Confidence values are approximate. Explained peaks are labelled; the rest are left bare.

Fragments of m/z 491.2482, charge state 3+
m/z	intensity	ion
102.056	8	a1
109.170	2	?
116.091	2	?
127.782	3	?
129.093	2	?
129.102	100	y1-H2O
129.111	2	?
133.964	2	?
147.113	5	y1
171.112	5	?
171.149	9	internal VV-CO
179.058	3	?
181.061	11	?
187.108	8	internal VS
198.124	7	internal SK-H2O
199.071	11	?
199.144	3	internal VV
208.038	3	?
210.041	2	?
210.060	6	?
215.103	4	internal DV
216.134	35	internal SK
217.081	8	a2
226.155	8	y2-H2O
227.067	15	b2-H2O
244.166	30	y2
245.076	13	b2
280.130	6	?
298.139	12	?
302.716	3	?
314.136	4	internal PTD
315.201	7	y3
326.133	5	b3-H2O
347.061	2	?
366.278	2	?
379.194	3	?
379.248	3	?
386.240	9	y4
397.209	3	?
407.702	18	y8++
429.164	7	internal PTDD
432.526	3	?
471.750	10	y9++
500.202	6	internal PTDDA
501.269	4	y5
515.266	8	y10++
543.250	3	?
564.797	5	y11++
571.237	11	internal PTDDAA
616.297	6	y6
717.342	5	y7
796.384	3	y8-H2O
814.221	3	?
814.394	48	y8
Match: EDVVSKPTDDAAPK (confident, 99%)
Modifications: none | Calculated mass: 1470.7202 Da | Bonds covered: 12 of 13 | From protein: Large ribosomal subunit protein uL22 (rpl-17, Q9BL19) | Precursor neutral mass: 1470.723 Da | Residues the ladder does not order: E1-D2

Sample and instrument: The study's record names Caenorhabditis elegans and Homo sapiens. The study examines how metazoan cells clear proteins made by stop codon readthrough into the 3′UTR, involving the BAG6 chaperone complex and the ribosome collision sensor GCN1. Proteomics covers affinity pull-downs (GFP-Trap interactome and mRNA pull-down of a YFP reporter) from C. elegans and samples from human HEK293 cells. The proteins were cleaved with trypsin. Instrument: Q Exactive HF, HCD.